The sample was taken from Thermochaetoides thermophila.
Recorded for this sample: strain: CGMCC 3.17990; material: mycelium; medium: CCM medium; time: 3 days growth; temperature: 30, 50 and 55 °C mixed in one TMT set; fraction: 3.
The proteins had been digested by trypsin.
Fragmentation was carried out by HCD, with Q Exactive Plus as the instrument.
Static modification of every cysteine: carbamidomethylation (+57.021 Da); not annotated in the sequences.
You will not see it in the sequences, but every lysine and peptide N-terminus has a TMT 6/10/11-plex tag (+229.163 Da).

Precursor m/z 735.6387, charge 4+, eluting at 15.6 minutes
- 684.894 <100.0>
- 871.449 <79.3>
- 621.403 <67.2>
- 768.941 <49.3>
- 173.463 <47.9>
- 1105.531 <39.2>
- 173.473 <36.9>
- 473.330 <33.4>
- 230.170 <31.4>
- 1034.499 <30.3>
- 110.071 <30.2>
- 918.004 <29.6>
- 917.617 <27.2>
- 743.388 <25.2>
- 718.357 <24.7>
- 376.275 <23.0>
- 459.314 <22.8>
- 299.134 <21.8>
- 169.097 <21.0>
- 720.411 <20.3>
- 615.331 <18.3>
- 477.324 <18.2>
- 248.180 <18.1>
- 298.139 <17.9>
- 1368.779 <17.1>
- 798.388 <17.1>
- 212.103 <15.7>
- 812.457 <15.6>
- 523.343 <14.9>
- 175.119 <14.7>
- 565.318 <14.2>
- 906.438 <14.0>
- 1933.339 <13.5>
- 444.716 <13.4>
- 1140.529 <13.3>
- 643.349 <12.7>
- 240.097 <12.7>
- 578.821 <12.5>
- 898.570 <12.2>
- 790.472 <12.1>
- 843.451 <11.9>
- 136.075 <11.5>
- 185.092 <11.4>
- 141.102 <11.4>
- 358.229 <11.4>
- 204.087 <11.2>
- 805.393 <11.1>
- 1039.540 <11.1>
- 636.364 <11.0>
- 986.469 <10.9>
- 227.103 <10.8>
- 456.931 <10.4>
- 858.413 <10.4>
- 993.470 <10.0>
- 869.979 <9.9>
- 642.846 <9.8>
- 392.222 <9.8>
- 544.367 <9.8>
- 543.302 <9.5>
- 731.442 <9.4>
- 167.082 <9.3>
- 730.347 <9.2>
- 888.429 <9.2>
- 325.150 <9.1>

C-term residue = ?
Lysine, i.e. K.

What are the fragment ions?
y1 +K: 376.275
y2 +P: 473.330
y6: 898.570
y10++: 636.364
y11 +P: 1368.779
y11++: 684.894
y11+++: 456.931
y12++ +A: 720.411
y13++ +P: 768.941
y14++ +S: 812.457
y16++ +PN: 918.004
b1 +Q: 358.229
b5: 718.357
b6 +S: 805.393
b7 +T: 906.438
b8 +Q: 1034.499
b9 +A: 1105.531
b7-H2O: 888.429
int. PNS: 299.134
intact tag: 230.170

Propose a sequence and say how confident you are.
{"QSSGESTQAPNSPAPSASQPATRPK": "99%"}

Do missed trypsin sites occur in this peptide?
Count: 0.